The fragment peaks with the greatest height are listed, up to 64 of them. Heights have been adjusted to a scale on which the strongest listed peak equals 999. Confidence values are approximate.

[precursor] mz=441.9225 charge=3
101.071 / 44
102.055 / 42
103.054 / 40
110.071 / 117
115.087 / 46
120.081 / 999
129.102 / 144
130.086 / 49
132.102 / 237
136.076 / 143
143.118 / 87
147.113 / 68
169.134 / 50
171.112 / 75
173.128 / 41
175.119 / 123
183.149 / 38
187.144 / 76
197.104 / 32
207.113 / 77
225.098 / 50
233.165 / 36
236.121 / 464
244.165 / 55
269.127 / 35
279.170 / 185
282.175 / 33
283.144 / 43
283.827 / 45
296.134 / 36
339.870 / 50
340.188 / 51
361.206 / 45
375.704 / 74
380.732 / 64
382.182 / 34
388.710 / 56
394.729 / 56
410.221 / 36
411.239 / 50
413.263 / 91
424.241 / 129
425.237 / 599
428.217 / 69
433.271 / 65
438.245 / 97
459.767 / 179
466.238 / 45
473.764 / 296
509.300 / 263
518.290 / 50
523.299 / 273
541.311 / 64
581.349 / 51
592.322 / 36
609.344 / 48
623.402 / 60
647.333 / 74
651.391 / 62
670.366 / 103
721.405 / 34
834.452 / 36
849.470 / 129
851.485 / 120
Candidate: VASHAVRQPVFL (almost certain, 99%)
Mods: none; Molecular formula: C61H98N18O15; Monoisotopic mass: 1322.7459 Da; Error: -0.2 ppm; Intensity explained: 48%; Cleavages seen: 7 of 11; Source protein: HECT domain E3 ubiquitin protein ligase 4 (Hectd4, E9Q2E4); Location: 1515-1526; Protein's organism: Mus musculus; Measured neutral mass: 1322.746 Da
Interpreted peaks:
| m/z | ion |
|---|---|
| 120.081 | immonium F |
| 425.237 | b8^2+ |
| 473.764 | b9^2+ |
| 523.299 | b10^2+ |
| 132.102 | y1 |
| 279.170 | y2 |
| 849.470 | b8 |
| 110.071 | immonium H |
| 438.245 | a5 |
| 143.118 | a2 |
| 171.112 | b2 |
| 225.098 | internal SH |
| 361.206 | b7^2+ |
| 466.238 | b5 |
| 101.071 | immonium Q |
| 296.134 | internal ASH |
| 721.405 | b7 |
| 197.104 | internal SH-CO |

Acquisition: This one is from Mus musculus. Conditions of this sample: strain: NRAS-mutated mouse melanoma cells; material: cultured melanoma cells; medium: HAM F-12 with 10% fetal bovine serum; extract: anti-ARAF immunoprecipitation, on-bead tryptic digest. The proteins underwent trypsin digestion. Data were collected with HCD fragmentation on Q Exactive HF-X.